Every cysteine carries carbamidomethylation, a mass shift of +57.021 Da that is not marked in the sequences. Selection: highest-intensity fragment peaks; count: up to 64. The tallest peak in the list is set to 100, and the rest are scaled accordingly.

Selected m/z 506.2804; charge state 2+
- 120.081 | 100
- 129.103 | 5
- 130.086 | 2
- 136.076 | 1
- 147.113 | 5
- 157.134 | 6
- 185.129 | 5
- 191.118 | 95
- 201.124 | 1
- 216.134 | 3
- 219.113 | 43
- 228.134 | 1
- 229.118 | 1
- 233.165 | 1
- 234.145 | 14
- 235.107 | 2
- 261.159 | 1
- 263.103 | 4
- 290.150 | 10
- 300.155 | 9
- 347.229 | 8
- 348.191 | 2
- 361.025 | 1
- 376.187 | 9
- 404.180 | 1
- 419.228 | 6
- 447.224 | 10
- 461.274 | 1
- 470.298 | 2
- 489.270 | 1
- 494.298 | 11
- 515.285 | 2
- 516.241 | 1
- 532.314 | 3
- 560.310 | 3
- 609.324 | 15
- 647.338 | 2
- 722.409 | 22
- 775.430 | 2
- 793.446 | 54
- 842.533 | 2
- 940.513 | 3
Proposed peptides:
* AFALDFLSK	99%
Precursor mass error: +2.5 ppm
Explained intensity: 95%
Protein match: D,D-heptose 1,7-bisphosphate phosphatase (C7S16_2886, A0AAW9D0X7)
Position in protein: 176-184
Taxon: Burkholderia thailandensis
Measured neutral mass: 1010.546 Da
Explained peaks: 120.081 -> imm F | 129.103 -> y_1-H2O | 130.086 -> y_1-NH3 | 147.113 -> y_1 | 157.134 -> internal-AL-CO | 185.129 -> internal-AL | 191.118 -> a_2 | 201.124 -> internal-LS | 216.134 -> y_2-H2O | 219.113 -> b_2 | 229.118 -> internal-LD | 233.165 -> internal-FL-CO | 234.145 -> y_2 | 235.107 -> internal-DF-CO | 261.159 -> internal-FL | 263.103 -> internal-DF | 290.150 -> b_3 | 300.155 -> internal-ALD | 347.229 -> y_3 | 348.191 -> internal-FLS | 376.187 -> internal-LDF | 447.224 -> internal-FALD | 489.270 -> internal-LDFL | 494.298 -> y_4 | 609.324 -> y_5 | 722.409 -> y_6 | 775.430 -> y_7-H2O | 793.446 -> y_7 | 940.513 -> y_8

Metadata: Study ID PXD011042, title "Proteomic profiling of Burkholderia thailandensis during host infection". Species in the dataset: Homo sapiens and Burkholderia thailandensis. Click reaction with biotin-alkyne and streptavidin enrichment; short SDS-PAGE lane cut into 10 bands, in-gel trypsin digestion; nanoLC C18 coupled to Q Exactive, data-dependent top-15, label-free spectral counting. Experimental condition: extract: total lysate (input); fraction: gel band 9. The proteins were cleaved with trypsin. The instrument in this experiment was Q Exactive.